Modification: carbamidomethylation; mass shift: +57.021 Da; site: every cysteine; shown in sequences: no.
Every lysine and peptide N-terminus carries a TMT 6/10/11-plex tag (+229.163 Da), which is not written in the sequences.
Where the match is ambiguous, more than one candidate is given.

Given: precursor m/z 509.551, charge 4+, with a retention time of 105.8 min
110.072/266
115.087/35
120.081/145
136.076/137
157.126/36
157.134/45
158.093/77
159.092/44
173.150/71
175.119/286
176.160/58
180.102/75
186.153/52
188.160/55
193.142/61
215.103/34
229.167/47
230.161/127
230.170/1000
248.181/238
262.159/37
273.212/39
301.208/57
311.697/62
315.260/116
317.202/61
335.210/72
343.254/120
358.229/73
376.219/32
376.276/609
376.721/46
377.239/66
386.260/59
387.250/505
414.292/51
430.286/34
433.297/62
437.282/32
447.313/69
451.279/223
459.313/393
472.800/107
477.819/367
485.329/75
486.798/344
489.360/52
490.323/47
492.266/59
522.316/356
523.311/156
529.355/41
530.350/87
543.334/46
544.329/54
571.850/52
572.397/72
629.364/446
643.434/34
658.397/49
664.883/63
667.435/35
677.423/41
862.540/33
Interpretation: KADQAAVDAALM(ox)K
Confidence: firm, 99%
Runners-up: n/a
Elemental formula: C80[13C]12H158N19[15N]3O26S; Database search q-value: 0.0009; Organism: Emiliania huxleyi
Labelled peaks: cleaved tag (230.170) | y1 (376.276) | b3 2+ (387.250) | b8 2+ (629.364) | y2-CH4SO (459.313) | b6 2+ (522.316) | b5 2+ (486.798) | b4 2+ (451.279) | y2 (523.311) | y2-CH4SO 2+ (230.161) | y3-CH4SO (572.397) | b9 2+ (664.883) | b7 2+ (571.850) | y2 2+ (262.159) | y4-CH4SO (643.434)

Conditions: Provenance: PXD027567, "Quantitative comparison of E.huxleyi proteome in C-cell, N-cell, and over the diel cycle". The material is from Emiliania huxleyi. Quantitative TMT proteomics of whole-cell Emiliania huxleyi proteome over a 24 hour light/dark cycle, and comparing calcifying C-cells with non-calcifying N-cells. The design samples time points across the diel cycle. The protease here was trypsin. MS/MS on Q Exactive HF, fragmentation by HCD.